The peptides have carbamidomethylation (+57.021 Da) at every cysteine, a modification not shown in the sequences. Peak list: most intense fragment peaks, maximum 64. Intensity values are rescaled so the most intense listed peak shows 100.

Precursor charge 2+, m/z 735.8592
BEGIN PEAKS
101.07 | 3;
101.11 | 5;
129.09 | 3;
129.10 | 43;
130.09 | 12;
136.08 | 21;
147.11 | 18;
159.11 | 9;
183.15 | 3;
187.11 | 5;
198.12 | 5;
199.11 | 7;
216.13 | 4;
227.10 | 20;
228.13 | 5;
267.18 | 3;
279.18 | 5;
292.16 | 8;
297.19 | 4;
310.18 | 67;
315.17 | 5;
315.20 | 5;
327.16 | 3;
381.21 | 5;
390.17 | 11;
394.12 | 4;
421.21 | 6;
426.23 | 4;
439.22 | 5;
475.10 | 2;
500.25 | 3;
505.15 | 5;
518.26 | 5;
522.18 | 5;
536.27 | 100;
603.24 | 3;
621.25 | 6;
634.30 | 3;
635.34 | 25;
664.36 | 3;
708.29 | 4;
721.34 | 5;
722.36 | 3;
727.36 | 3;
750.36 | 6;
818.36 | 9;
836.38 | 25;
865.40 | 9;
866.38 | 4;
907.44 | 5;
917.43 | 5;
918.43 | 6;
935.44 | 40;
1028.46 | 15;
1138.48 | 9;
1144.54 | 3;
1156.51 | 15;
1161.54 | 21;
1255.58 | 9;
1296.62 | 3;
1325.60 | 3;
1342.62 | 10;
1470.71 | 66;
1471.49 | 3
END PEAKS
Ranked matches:
- KSVQYDDVPEYK: 99%
Modifications: none; Chemical formula: C66H99N15O23; Precursor error: +0.0 ppm; Cleavages seen: 11 of 11; Order taken from the database: none
Peaks accounted for: immonium Q (101.07), a_1 (101.11), y_1-H2O (129.10), y_1-NH3 (130.09), immonium Y (136.08), y_1 (147.11), internal SV-CO (159.11), internal SV (187.11), b_2-H2O (198.12), b_2-NH3 (199.11), b_2 (216.13), internal PE (227.10), internal VQ (228.13), y_2-H2O (292.16), b_3-H2O (297.19), y_2 (310.18), internal SVQ (315.17), b_3 (315.20), internal YDD (394.12), y_3-H2O (421.21), b_4-NH3 (426.23), y_3 (439.22), y_4-H2O (518.26), internal QYDD (522.18), y_4 (536.27), y_5 (635.34), b_6 (721.34), y_6 (750.36), b_7 (836.38), y_7 (865.40), b_8-H2O (917.43), b_8 (935.44), y_8 (1028.46), y_9 (1156.51), b_10 (1161.54), y_10 (1255.58), y_11-NH3 (1325.60), y_11 (1342.62), prec (1470.71)

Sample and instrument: Digestion enzyme: trypsin. The spectra were recorded on Orbitrap Fusion Lumos.